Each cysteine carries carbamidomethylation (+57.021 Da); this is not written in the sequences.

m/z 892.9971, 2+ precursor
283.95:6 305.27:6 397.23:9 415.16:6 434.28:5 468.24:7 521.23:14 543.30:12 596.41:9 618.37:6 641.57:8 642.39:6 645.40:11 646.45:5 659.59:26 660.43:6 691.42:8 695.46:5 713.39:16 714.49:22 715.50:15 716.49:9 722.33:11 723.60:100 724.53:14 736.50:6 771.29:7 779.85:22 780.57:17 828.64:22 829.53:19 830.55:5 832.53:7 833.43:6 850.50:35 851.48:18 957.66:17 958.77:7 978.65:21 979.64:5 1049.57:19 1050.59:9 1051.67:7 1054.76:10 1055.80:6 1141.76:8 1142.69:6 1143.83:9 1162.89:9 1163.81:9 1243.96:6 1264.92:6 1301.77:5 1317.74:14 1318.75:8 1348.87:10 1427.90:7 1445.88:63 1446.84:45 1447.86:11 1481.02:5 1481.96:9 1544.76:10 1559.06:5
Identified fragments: none
Top candidate: unknown

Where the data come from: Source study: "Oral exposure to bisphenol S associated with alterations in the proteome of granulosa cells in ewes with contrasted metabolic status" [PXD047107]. Sample: Ovis aries. Proteins were proteolysed with trypsin. Instrument used: LTQ Orbitrap Velos. Fragments were measured at unit resolution, so match them within 0.5 m/z.